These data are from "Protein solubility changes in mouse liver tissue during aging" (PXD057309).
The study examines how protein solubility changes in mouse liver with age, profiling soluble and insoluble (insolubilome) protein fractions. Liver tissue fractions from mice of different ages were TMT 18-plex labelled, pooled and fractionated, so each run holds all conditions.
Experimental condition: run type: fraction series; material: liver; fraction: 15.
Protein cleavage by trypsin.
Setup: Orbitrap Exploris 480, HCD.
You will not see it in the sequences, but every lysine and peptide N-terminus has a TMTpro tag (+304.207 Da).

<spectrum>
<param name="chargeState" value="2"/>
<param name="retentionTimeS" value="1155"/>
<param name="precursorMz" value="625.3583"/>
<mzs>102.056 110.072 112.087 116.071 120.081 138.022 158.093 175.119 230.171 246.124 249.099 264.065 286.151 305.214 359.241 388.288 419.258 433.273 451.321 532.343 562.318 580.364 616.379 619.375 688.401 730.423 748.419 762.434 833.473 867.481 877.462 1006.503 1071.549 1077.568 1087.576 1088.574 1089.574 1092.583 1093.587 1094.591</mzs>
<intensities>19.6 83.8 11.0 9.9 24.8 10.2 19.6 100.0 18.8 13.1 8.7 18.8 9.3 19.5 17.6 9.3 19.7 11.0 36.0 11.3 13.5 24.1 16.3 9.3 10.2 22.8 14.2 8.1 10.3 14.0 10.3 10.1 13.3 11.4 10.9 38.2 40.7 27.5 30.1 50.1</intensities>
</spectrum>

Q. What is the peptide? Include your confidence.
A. QEVTALER
Assignment confidence: 99%

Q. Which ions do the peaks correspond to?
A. 102.056 is imm. E; 112.087 is imm. R-NH3; 158.093 is y1-NH3; 175.119 is y1; 286.151 is y2-H2O; 305.214 is whole tag; 433.273 is b1; 562.318 is b2; 688.401 is y6; 762.434 is b4; 833.473 is b5

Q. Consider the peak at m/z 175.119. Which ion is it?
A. The peak at m/z 175.119 comes from y1, that is, the last residue (R), charge 1+.

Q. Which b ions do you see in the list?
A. b1, b2, b4 and b5.